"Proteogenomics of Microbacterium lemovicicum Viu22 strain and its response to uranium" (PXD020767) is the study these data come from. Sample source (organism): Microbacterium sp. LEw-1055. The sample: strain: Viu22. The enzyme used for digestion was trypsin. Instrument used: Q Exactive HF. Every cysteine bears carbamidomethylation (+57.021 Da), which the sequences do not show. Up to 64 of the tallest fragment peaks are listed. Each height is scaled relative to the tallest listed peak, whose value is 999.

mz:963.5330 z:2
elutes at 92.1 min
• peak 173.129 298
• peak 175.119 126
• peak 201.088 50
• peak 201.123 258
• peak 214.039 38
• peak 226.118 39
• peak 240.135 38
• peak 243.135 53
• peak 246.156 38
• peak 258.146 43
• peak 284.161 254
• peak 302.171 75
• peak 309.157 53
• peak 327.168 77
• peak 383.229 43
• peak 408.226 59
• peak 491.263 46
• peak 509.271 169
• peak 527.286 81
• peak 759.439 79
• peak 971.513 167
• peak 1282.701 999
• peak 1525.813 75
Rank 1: TVTVGSVPLTPDEVVSVAR
Probability: 0.90
Not ruled out: none close
Chemical formula: C84H144N22O29
Calculated monoisotopic mass: 1925.0470 Da
Precursor error: +2.3 ppm
Share of listed intensity explained: 82%
Precursor neutral mass: 1925.051 Da
Order not shown by the fragments: T1-V2, G5-V7, P8-T10, P11-D12, E13-V17
Ion assignments:
m/z 173.13: a2
m/z 175.12: y1
m/z 201.12: b2
m/z 240.14: TVG-18 internal
m/z 246.16: y2
m/z 258.15: TVG internal
m/z 284.16: b3-18
m/z 302.17: b3
m/z 383.23: b4-18
m/z 527.29: b6-18
m/z 759.44: y7
m/z 971.51: y9
m/z 1282.70: y12
m/z 1525.81: y15